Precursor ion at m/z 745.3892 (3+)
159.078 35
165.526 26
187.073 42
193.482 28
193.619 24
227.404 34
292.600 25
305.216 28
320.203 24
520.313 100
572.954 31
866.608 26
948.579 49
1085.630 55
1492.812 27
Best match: ADVGADNVMYIHTTLLPYLK (0.90)
Modified residues: none | Monoisotopic mass: 2233.1453 Da | Precursor error: +0.2 ppm | Matched intensity: 55% | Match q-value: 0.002 | Protein: CTP synthase (pyrG, Q97S93) | Residues: 164-183 | Observed mass: 2233.146 Da | Residues whose order the peaks leave open: A1-D2, V3-V8, M9-I11, T13-L16, P17-K20
What each peak is: {"y4": 520.313, "y8": 948.579, "y9": 1085.630, "y12": 1492.812, "b2": 187.073, "a2": 159.078}

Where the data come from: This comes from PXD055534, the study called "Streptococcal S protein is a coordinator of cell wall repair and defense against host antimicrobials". The sample was prepared from Streptococcus pneumoniae D39. Sample conditions: strain: D39; material: cell lysate; medium: C+Y medium; time: exponential phase (OD600 0.2); extract: GFP-Trap pull-down. Protease used: trypsin. Acquisition instrument: Orbitrap Exploris 480.